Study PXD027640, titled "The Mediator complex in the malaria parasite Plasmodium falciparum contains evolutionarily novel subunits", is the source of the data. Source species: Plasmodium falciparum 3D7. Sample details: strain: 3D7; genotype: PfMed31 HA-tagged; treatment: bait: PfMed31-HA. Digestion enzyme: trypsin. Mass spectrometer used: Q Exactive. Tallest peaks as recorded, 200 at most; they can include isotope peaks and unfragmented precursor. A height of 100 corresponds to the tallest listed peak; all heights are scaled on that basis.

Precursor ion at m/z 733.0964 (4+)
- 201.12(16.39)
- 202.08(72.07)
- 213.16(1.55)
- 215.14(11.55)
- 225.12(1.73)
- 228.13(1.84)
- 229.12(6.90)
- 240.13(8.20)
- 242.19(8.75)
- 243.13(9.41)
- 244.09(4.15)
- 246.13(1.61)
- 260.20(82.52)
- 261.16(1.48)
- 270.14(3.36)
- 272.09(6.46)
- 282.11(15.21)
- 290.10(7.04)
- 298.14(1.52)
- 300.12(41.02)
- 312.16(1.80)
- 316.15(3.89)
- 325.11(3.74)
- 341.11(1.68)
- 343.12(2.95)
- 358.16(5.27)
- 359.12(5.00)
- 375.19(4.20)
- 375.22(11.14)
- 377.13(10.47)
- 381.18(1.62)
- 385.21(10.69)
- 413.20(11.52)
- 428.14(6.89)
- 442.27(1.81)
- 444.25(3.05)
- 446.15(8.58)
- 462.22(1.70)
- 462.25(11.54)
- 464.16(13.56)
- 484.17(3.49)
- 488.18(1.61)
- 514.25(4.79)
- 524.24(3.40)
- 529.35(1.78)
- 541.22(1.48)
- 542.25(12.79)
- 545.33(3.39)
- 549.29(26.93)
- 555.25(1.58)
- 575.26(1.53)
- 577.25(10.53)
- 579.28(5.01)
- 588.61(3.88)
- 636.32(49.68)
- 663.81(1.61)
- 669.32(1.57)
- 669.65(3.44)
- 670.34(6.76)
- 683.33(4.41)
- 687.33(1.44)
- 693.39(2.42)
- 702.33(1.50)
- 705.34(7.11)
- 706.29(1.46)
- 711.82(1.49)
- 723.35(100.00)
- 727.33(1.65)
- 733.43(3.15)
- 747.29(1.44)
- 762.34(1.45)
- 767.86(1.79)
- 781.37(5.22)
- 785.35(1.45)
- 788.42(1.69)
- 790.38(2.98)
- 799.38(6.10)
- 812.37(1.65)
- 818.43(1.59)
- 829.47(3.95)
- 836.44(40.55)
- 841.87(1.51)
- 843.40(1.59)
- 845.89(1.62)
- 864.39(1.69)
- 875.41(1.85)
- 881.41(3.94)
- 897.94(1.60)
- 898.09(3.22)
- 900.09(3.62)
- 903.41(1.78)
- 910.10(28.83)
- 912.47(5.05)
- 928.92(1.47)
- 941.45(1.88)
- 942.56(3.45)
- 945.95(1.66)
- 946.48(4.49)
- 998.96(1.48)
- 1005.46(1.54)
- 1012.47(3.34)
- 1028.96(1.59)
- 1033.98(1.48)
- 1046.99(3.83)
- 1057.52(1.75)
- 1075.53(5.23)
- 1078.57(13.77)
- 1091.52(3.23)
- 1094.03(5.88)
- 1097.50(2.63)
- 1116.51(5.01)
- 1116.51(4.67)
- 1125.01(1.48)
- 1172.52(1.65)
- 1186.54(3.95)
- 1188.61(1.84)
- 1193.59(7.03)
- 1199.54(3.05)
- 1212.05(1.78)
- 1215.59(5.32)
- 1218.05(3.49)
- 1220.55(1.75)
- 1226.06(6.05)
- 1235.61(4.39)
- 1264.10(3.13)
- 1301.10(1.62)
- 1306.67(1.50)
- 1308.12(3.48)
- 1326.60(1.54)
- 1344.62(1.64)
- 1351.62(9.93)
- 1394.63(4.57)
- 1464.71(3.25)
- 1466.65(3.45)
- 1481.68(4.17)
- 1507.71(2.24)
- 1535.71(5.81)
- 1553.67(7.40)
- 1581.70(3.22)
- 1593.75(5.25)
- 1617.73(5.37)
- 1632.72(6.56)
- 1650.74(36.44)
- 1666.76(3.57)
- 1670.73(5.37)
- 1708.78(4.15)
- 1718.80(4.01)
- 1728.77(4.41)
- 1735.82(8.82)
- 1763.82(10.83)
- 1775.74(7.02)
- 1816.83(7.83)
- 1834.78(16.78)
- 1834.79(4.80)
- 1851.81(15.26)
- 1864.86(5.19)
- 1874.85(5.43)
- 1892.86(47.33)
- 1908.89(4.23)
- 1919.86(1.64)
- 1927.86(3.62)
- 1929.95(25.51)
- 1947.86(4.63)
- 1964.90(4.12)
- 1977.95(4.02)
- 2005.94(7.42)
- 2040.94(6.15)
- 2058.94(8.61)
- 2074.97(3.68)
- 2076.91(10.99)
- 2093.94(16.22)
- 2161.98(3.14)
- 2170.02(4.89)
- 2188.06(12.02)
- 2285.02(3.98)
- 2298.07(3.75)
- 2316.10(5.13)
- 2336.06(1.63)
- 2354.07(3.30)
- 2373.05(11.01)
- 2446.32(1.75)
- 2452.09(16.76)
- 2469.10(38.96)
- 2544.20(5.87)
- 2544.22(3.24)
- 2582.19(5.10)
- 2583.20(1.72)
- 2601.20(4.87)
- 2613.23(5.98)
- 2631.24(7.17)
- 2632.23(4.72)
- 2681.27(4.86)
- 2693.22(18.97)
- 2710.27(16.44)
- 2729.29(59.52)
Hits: {"SNPSDLEKEIAQC(cam)LLDIELSSSSDIK, carrying a calcium ion in place of two protons (+37.947 Da) at an undetermined site": "very likely"}
Taxon: Plasmodium falciparum
Observed mass: 2928.356 Da
Assignments: 260.20 y2, 375.22 y3, 462.25 y4, 549.29 y5, 636.32 y6, 723.35 y7, 836.44 y8, 1078.57 y10, 1344.62 y12, 1617.73 y14, 1816.83 y16, 1094.03 y19++, 2316.10 y20, 2544.20 y22, 2631.24 y23, 910.10 y24+++, 202.08 b2, 1851.81 b16, 1964.90 b17, 2093.94 b18, 242.19 y2-H2O, 444.25 y4-H2O, 705.34 y7-H2O, 818.43 y8-H2O, 1326.60 y12-H2O, 663.81 y12-H2O++, 1728.77 y15-NH3, 864.39 y15-H2O++, 2040.94 y18-H2O, 2170.02 y19-NH3, 2298.07 y20-H2O, 1264.10 y22-NH3++, 2613.23 y23-H2O, 2710.27 y24-H2O, 282.11 b3-NH3, 484.17 b5-NH3, 1834.79 b16-NH3, 1947.86 b17-NH3, 2076.91 b18-NH3, 1226.06 b22-NH3++, 201.12 internal-LS, 215.14 internal-LE-CO, 225.12 internal-LE-H2O, 229.12 internal-DL, 243.13 internal-LE, 272.09 internal-SSD-H2O, 290.10 internal-SSD, 298.14 internal-SDL-H2O, 300.12 internal-PSD, 316.15 internal-SDL, 358.16 internal-DLE, 375.19 internal-LSSS, 377.13 internal-SSSD, 413.20 internal-PSDL, 442.27 internal-KEIA, 542.25 internal-PSDLE, 670.34 internal-PSDLEK, 2632.23 y23 iso1